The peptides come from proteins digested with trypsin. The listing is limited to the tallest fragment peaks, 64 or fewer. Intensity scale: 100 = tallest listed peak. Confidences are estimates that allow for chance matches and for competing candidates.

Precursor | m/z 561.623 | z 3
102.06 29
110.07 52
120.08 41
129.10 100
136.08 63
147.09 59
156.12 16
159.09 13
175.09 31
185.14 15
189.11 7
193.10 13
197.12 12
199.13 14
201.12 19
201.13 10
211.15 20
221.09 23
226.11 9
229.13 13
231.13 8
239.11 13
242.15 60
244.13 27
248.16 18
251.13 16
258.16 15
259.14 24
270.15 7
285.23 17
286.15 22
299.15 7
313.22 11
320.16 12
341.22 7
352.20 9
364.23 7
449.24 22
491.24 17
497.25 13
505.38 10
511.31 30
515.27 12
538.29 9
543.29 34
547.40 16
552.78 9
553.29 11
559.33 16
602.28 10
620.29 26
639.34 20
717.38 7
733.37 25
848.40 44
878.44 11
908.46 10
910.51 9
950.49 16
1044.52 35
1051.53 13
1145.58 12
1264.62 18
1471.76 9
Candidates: {"SSLLHTPVDLENETK": "very high, 98%"}
PTMs: none | Monoisotopic mass: 1681.8523 Da | Bonds covered: 7 of 14 | Observed mass: 1681.847 Da | Specificity: one end was not made by the enzyme | Residues the ladder does not order: S1-H5, P7-V8, N12-E13, T14-K15
Peaks accounted for: 248.16 y2, 491.24 y4, 620.29 y5, 733.37 y6, 848.40 y7, 1044.52 y9, 1145.58 y10, 538.29 b5, 639.34 b6, 950.49 b9, 231.13 y2-NH3, 602.28 y5-H2O, 1264.62 y11-H2O, 270.15 b3-H2O, 352.20 LHT internal, 364.23 LLH internal, 102.06 imm. E, 110.07 imm. H